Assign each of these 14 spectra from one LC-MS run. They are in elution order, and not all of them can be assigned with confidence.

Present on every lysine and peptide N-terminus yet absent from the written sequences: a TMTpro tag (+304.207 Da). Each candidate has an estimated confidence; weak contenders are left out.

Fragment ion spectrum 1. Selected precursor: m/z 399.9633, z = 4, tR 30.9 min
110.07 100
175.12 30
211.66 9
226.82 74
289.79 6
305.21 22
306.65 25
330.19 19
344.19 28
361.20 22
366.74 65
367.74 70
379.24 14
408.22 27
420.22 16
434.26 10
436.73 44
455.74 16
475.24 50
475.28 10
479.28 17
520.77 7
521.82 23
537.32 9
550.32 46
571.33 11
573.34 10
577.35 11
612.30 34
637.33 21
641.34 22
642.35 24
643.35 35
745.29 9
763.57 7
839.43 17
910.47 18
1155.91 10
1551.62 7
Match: STGHAGGIHNWR 99%
Bond coverage: 9 of 11
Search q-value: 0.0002
Residues the ladder does not order: S1-G3
Fragment ions:
110.07 imm H
175.12 y1
305.21 whole tag
306.65 y4(2+)
344.19 b4(2+)
361.20 y2
408.22 b6(2+)
420.22 y7(2+)
436.73 b7(2+)
455.74 y8(2+)
475.24 y3
475.28 b2-H2O
550.32 b3
612.30 y4
839.43 y7
910.47 y8

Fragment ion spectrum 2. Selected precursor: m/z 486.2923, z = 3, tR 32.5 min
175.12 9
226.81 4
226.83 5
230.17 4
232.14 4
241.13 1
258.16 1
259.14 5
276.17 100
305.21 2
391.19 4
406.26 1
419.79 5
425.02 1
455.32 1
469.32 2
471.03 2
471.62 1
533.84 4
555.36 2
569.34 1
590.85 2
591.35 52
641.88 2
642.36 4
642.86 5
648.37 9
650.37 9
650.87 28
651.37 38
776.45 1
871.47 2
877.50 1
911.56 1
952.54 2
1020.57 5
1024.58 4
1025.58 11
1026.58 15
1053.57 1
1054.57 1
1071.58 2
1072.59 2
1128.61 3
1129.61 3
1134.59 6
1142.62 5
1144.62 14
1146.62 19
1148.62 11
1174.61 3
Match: TKVEDTR 90%
Bond coverage: 6 of 6
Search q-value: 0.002
Residues the ladder does not order: none
Fragment ions:
175.12 y1
258.16 y2-H2O
259.14 y2-NH3
276.17 y2
305.21 whole tag
391.19 y3
406.26 b1
419.79 b2(2+)
469.32 b3(2+)
533.84 b4(2+)
591.35 b5(2+)
641.88 b6(2+)
776.45 internal KVED

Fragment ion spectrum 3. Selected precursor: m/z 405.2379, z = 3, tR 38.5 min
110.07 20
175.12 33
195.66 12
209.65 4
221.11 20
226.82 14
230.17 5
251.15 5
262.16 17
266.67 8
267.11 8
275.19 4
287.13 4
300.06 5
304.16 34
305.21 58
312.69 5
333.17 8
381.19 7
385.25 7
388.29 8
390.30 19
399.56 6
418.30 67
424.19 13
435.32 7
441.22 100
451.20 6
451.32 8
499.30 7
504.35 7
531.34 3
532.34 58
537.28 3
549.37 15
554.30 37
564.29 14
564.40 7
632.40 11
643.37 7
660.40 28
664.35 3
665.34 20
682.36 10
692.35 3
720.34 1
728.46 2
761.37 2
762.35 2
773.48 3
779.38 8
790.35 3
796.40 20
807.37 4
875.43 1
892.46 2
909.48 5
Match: LNQLHER 99%
Bond coverage: 6 of 6
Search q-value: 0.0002
Residues the ladder does not order: none
Fragment ions:
110.07 imm H
175.12 y1
221.11 y3(2+)
251.15 internal LH
267.11 internal HE
287.13 y2-NH3
304.16 y2
305.21 whole tag
333.17 y5-NH3(2+)
390.30 a1
399.56 parent-NH3(3+)
418.30 b1
424.19 y3-NH3
441.22 y3
504.35 a2
532.34 b2
537.28 y4-NH3
554.30 y4
632.40 a3
643.37 b3-NH3
660.40 b3
664.35 y5-H2O
665.34 y5-NH3
682.36 y5
773.48 b4
779.38 y6-NH3
796.40 y6

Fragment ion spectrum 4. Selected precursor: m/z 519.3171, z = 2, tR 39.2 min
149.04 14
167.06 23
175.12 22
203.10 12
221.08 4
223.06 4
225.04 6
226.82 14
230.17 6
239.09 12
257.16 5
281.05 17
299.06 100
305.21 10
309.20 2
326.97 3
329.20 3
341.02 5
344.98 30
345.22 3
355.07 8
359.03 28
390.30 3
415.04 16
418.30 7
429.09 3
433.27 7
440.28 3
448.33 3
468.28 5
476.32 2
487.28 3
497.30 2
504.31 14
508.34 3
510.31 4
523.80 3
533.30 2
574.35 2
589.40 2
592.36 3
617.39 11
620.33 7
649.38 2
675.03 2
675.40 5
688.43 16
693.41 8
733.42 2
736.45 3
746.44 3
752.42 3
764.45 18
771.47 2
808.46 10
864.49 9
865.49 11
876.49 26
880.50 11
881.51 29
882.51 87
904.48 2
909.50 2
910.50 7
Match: ISSTAVR 90%
Bond coverage: 6 of 6
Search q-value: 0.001
Residues the ladder does not order: none
Fragment ions:
175.12 y1
257.16 y2-NH3
305.21 whole tag
345.22 y3
390.30 a1
418.30 b1
510.31 parent-H2O(2+)
533.30 y5
574.35 b3-H2O
592.36 b3
620.33 y6
675.40 b4-H2O
693.41 b4
736.45 a5
746.44 b5-H2O
764.45 b5

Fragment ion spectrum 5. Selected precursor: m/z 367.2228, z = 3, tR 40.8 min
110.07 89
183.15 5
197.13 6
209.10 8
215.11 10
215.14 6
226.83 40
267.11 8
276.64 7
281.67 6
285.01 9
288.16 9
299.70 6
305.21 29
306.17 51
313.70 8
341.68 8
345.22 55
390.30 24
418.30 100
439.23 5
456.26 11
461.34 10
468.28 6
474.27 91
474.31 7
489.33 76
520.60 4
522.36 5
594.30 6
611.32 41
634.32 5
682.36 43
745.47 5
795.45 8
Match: LAHELRG 75%; alternatively something unlisted 25%
Fragment ions:
110.07 imm H
209.10 internal AH
215.11 y2-NH3
267.11 internal HE
305.21 whole tag
306.17 y5(2+)
313.70 b3(2+)
341.68 y6(2+)
345.22 y3
390.30 a1
418.30 b1
456.26 y4-H2O
461.34 a2
474.27 y4
489.33 b2
594.30 y5-NH3
611.32 y5
682.36 y6

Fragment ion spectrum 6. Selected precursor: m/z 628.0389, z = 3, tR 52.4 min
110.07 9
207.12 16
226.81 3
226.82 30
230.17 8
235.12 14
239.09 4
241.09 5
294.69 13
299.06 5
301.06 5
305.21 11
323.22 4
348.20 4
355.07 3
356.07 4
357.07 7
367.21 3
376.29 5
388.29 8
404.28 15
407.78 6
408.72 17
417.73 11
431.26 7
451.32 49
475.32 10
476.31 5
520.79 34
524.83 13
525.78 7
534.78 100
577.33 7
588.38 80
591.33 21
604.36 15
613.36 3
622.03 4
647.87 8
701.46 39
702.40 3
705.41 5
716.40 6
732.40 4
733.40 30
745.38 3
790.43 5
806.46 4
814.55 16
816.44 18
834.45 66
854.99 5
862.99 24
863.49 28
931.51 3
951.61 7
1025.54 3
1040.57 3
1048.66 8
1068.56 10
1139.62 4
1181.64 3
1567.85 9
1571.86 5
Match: VAEETPHLIHK 99%
Bond coverage: 10 of 10
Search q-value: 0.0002
Residues the ladder does not order: none
Fragment ions:
110.07 imm H
207.12 internal PH-CO
235.12 internal PH
294.69 y2(2+)
305.21 whole tag
348.20 internal PHL
376.29 a1
404.28 b1
407.78 y4(2+)
451.32 y1
475.32 b2
476.31 y5(2+)
524.83 y6(2+)
525.78 b7-H2O(2+)
534.78 b7(2+)
588.38 y2
591.33 b8(2+)
604.36 b3
622.03 parent-H2O(3+)
647.87 b9(2+)
701.46 y3
705.41 a4
716.40 b10(2+)
733.40 b4
806.46 a5
814.55 y4
816.44 b5-H2O
834.45 b5
931.51 b6
951.61 y5
1048.66 y6
1068.56 b7
1181.64 b8

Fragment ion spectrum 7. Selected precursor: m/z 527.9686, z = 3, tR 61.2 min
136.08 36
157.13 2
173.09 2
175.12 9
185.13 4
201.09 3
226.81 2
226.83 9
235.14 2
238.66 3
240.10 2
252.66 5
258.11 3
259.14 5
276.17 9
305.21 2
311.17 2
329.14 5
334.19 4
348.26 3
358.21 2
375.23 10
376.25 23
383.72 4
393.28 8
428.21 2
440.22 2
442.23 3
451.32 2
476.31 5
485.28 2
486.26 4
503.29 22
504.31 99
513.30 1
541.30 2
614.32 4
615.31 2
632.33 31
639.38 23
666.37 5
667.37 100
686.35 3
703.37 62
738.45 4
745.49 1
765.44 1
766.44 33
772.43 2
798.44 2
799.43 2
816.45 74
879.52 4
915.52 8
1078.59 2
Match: AQYVLAEQVTR 99%
Bond coverage: 10 of 10
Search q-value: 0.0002
Residues the ladder does not order: none
Fragment ions:
136.08 imm Y
157.13 internal LA-CO
173.09 internal AE-CO
175.12 y1
185.13 internal LA
201.09 internal AE
240.10 internal EQ-H2O
258.11 internal EQ
259.14 y2-NH3
276.17 y2
305.21 whole tag
329.14 internal AEQ
348.26 a1
358.21 y3-NH3
375.23 y3
376.25 b1
428.21 internal AEQV
442.23 internal LAEQ
476.31 a2
485.28 y4-H2O
486.26 y4-NH3
503.29 y4
504.31 b2
614.32 y5-H2O
615.31 y5-NH3
632.33 y5
639.38 a3
667.37 b3
686.35 y6-NH3
703.37 y6
738.45 a4
766.44 b4
798.44 y7-H2O
799.43 y7-NH3
816.45 y7
879.52 b5
915.52 y8
1078.59 y9

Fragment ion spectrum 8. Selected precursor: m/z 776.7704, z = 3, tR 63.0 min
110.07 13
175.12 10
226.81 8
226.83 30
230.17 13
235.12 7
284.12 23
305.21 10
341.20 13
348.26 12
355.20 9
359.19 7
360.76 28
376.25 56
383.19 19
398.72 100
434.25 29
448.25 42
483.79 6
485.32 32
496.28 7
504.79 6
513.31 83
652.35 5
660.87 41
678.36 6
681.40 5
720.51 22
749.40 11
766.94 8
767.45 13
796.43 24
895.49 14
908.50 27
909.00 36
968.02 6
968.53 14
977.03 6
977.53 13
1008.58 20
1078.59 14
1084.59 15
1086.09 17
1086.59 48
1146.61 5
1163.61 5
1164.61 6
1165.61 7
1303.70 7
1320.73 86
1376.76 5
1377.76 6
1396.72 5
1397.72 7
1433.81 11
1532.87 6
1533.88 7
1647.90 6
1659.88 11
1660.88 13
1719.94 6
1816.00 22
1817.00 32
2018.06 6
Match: AHPADVLPQEMDKLR 99%
Bond coverage: 9 of 14
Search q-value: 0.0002
Residues the ladder does not order: P3-A4, P8-E10, M11-D12, K13-L14
Fragment ions:
110.07 imm H
175.12 y1
235.12 internal HP
284.12 internal PAD
305.21 whole tag
341.20 b4(2+)
348.26 a1
360.76 y3(2+)
376.25 b1
383.19 internal PADV
398.72 b5(2+)
448.25 b6(2+)
483.79 y5(2+)
485.32 a2
496.28 internal PADVL
504.79 b7(2+)
513.31 b2
652.35 y8-NH3(2+)
660.87 y8(2+)
681.40 b4
720.51 y3
766.94 y10(2+)
767.45 y10(2+)+i
796.43 b5
895.49 b6
908.50 y13(2+)
909.00 y13(2+)+i
968.02 y14-H2O(2+)
968.53 y14-NH3(2+)
977.03 y14(2+)
977.53 y14(2+)+i
1008.58 b7
1078.59 y6-NH3
1303.70 y8-NH3
1320.73 y8
1433.81 y9
1532.87 y10
1533.88 y10+i
1647.90 y11
1816.00 y13
1817.00 y13+i

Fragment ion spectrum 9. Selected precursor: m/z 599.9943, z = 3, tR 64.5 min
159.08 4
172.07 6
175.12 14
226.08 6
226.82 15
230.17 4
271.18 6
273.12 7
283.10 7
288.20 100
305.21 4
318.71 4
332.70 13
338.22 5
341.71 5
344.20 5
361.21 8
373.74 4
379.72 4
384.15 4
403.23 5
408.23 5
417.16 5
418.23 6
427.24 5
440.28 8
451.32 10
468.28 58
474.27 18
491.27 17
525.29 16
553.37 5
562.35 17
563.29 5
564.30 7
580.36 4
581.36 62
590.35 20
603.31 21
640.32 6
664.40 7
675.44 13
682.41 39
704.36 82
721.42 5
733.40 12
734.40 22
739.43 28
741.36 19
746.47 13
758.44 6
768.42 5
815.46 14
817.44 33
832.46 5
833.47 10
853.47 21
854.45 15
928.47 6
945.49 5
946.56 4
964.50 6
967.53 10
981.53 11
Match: YLTGNQLTEADIR 99%
Bond coverage: 12 of 12
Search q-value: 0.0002
Residues the ladder does not order: none
Fragment ions:
159.08 internal TG
172.07 internal GN
175.12 y1
271.18 y2-NH3
273.12 internal TGN
288.20 y2
305.21 whole tag
403.23 y3
417.16 internal TEAD
440.28 a1
468.28 b1
474.27 y4
553.37 a2
581.36 b2
603.31 y5
664.40 b3-H2O
682.41 b3
704.36 y6
721.42 b4-H2O
739.43 b4
817.44 y7
853.47 b5
928.47 y8-NH3
964.50 b6-NH3
981.53 b6
Looks chimeric with: DSGLGVLITDHNVR/3 at m/z 600.67, with y4 525.29, b3 564.30, y5 640.32, b5 734.40, y6 741.36, b6 833.47, y7 854.45, b7 946.56, y8 967.53

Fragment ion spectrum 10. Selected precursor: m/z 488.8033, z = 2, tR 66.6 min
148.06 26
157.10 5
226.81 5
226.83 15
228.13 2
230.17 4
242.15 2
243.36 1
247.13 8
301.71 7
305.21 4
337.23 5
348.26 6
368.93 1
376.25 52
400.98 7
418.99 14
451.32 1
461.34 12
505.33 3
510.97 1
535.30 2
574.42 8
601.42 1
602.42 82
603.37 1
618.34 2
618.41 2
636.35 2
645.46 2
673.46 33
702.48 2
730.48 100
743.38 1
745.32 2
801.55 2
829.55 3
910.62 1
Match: AIIAGVE 70%; alternatively something unlisted 30%
Fragment ions:
148.06 y1
157.10 internal GV
228.13 internal AGV
242.15 internal IAG
247.13 y2
305.21 whole tag
348.26 a1
376.25 b1
461.34 a2
574.42 a3
602.42 b3
645.46 a4
673.46 b4
702.48 a5
730.48 b5
801.55 a6
829.55 b6

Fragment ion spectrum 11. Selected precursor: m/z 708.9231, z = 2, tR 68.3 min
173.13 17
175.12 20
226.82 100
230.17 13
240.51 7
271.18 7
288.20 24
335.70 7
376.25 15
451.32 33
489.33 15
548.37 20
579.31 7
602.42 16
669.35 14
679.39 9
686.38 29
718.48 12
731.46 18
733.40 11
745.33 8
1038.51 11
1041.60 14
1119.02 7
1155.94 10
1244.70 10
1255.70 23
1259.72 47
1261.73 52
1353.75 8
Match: ALLEPTAELR 90%
Bond coverage: 6 of 9
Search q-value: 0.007
Residues the ladder does not order: P5-E8
Fragment ions:
175.12 y1
271.18 y2-NH3
288.20 y2
376.25 b1
489.33 b2
602.42 b3
669.35 y6-NH3
686.38 y6
731.46 b4
1041.60 y9

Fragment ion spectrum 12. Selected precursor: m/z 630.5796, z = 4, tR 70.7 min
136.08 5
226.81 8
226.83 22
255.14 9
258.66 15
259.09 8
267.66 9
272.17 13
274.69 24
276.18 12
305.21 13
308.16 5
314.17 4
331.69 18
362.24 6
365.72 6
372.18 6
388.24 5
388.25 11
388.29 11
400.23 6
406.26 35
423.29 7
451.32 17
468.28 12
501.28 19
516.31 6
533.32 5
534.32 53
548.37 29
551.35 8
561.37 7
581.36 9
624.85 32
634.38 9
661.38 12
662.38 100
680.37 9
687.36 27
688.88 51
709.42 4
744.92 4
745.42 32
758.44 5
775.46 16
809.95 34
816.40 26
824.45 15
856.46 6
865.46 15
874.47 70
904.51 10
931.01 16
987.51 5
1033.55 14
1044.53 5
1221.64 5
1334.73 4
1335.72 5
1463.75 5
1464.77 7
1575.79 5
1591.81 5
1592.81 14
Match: YLQDYGM[+15.9949]GPETPLGEPK 90%
Bond coverage: 8 of 16
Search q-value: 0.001
Residues the ladder does not order: M7-E15
Fragment ions:
136.08 imm Y
274.69 y2(2+)
305.21 whole tag
451.32 y1
468.28 b1
548.37 y2
581.36 b2
709.42 b3
824.45 b4
987.51 b5
1044.53 b6
Looks chimeric with: TQQIEELQKEWTQPR/4 at m/z 631.35, with y2 272.17, y3 400.23, y4 501.28, b2 534.32, b3 662.38, y5 687.36, b4 775.46, y6 816.40, b5 904.51, b6 1033.55

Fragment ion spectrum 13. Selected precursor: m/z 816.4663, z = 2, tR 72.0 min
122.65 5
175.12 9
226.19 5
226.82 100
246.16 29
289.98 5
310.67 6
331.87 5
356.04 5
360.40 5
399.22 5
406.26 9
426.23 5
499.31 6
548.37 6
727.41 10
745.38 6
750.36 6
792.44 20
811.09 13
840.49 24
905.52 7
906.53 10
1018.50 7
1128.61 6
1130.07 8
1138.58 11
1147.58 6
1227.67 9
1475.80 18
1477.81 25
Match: TVTADIPIVGDAR 85%; alternatively something unlisted 15%
Bond coverage: 5 of 12
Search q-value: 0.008
Residues the ladder does not order: V2-D5, P7-D11
Fragment ions:
175.12 y1
246.16 y2
406.26 b1
727.41 y7
792.44 b5
840.49 y8
905.52 b6

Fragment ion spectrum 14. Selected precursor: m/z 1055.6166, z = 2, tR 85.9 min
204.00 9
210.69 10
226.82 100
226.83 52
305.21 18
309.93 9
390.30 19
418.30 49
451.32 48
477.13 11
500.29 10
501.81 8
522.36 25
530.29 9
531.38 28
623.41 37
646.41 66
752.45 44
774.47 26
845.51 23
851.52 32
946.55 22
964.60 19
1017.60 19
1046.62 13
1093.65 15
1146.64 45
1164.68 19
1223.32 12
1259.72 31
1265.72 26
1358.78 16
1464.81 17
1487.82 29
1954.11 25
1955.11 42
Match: LIDQATAEIVETAK 99%
Bond coverage: 13 of 13
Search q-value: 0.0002
Residues the ladder does not order: none
Fragment ions:
305.21 whole tag
390.30 a1
418.30 b1
451.32 y1
522.36 y2
531.38 b2
623.41 y3
646.41 b3
752.45 y4
774.47 b4
845.51 b5
851.52 y5
946.55 b6
964.60 y6
1017.60 b7
1046.62 parent-H2O(2+)
1093.65 y7
1146.64 b8
1164.68 y8
1259.72 b9
1265.72 y9
1358.78 b10
1464.81 y11
1487.82 b11

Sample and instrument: The sample was digested using trypsin. Analysis was carried out on Orbitrap Fusion Lumos.